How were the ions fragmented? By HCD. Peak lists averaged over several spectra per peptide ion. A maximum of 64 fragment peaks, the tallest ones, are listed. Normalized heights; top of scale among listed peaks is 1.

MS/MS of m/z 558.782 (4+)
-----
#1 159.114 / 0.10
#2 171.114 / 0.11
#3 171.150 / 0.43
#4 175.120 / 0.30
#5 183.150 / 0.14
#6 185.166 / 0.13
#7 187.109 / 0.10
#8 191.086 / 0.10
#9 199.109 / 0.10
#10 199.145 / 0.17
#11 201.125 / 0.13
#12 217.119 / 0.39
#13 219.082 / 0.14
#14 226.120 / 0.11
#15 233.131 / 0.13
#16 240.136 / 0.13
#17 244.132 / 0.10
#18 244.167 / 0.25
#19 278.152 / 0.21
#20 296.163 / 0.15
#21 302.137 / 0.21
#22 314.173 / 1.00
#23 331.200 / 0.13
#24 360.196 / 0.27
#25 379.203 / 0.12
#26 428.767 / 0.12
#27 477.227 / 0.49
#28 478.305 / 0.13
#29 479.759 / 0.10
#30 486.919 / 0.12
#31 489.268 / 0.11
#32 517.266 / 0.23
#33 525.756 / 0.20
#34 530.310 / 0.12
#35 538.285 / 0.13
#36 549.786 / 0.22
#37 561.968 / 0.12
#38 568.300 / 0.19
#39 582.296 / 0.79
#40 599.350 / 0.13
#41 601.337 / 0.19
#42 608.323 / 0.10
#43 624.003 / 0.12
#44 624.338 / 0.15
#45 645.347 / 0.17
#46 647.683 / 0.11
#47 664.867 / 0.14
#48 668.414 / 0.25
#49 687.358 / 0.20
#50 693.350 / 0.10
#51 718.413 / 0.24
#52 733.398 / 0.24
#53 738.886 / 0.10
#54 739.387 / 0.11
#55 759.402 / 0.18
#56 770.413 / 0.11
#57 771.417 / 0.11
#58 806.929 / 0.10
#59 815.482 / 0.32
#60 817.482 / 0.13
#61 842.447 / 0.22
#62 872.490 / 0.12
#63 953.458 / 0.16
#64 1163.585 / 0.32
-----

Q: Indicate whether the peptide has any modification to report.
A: Yes, the peptide bears oxidation on M3.

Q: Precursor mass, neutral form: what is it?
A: In daltons, 2231.099, from (m/z − 1.00728) × 4.

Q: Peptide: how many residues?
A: The peptide is 21 residues long.

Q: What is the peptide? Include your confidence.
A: GSM(ox)ASVAFHLNTQLNKGESPK
Conf.: very strong, 99%
Close rivals: none

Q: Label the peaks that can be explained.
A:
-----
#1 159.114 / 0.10 ?
#2 171.114 / 0.11 ?
#3 171.150 / 0.43 ?
#4 175.120 / 0.30 ?
#5 183.150 / 0.14 ?
#6 185.166 / 0.13 ?
#7 187.109 / 0.10 ?
#8 191.086 / 0.10 ?
#9 199.109 / 0.10 ?
#10 199.145 / 0.17 ?
#11 201.125 / 0.13 ?
#12 217.119 / 0.39 ?
#13 219.082 / 0.14 ?
#14 226.120 / 0.11 ?
#15 233.131 / 0.13 ?
#16 240.136 / 0.13 ?
#17 244.132 / 0.10 ?
#18 244.167 / 0.25 y2
#19 278.152 / 0.21 ?
#20 296.163 / 0.15 ?
#21 302.137 / 0.21 ?
#22 314.173 / 1.00 y3-NH3
#23 331.200 / 0.13 y3
#24 360.196 / 0.27 ?
#25 379.203 / 0.12 ?
#26 428.767 / 0.12 ?
#27 477.227 / 0.49 ?
#28 478.305 / 0.13 ?
#29 479.759 / 0.10 ?
#30 486.919 / 0.12 ?
#31 489.268 / 0.11 y13 3+
#32 517.266 / 0.23 y5
#33 525.756 / 0.20 ?
#34 530.310 / 0.12 ?
#35 538.285 / 0.13 y14 3+
#36 549.786 / 0.22 ?
#37 561.968 / 0.12 y15 3+
#38 568.300 / 0.19 ?
#39 582.296 / 0.79 ?
#40 599.350 / 0.13 ?
#41 601.337 / 0.19 ?
#42 608.323 / 0.10 y11 2+
#43 624.003 / 0.12 y17 3+
#44 624.338 / 0.15 y17 3+ isotope
#45 645.347 / 0.17 ?
#46 647.683 / 0.11 y18 3+
#47 664.867 / 0.14 y12 2+
#48 668.414 / 0.25 ?
#49 687.358 / 0.20 ?
#50 693.350 / 0.10 ?
#51 718.413 / 0.24 ?
#52 733.398 / 0.24 y13 2+
#53 738.886 / 0.10 ?
#54 739.387 / 0.11 ?
#55 759.402 / 0.18 y7
#56 770.413 / 0.11 ?
#57 771.417 / 0.11 ?
#58 806.929 / 0.10 y14 2+
#59 815.482 / 0.32 ?
#60 817.482 / 0.13 ?
#61 842.447 / 0.22 y15 2+
#62 872.490 / 0.12 y8
#63 953.458 / 0.16 ?
#64 1163.585 / 0.32 ?
-----